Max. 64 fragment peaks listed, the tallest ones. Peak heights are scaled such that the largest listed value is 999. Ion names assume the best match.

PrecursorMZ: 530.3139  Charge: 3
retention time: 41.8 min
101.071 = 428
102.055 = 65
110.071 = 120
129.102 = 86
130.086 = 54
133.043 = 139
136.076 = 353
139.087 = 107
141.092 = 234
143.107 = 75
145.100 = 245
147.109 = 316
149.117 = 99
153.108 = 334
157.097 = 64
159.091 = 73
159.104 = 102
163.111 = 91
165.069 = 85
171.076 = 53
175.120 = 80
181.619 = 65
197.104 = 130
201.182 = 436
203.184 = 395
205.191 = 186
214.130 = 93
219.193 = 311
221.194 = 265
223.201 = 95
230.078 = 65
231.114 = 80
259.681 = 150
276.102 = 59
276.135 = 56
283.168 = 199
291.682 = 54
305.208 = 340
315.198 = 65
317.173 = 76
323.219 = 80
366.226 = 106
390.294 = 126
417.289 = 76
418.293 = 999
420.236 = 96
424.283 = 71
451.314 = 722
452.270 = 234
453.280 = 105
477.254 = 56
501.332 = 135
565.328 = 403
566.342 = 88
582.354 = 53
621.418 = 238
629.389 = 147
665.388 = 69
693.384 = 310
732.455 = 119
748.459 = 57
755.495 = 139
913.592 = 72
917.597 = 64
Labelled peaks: 101.071 -> immonium Q, 305.208 -> whole tag, 390.294 -> a1, 418.293 -> b1, 451.314 -> y1, 501.332 -> b2-CH4SO, 565.328 -> b2, 621.418 -> y3, 629.389 -> b3-CH4SO, 665.388 -> a3, 693.384 -> b3, 732.455 -> y4-NH3
Top hit: [+304.2054]-LM[+15.9949]QFQGLK[+304.2054]
P(correct): 98%
Mods: an iTRAQ 8-plex tag on the N-terminus, oxidation on M2 and an iTRAQ 8-plex tag on K8 | Molecular formula: C58[13C]14H121N17[15N]2O18S | Calculated mass: 1587.9268 Da | Error: -4.4 ppm | Cleavages seen: 5 of 7 | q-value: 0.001 | Stretches of unproven order: F4-Q5, G6-L7

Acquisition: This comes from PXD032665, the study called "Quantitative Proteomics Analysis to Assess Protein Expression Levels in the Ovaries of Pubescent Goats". Material from Capra hircus was analysed. Proteins were proteolysed with trypsin. Spectrometer: Q Exactive HF.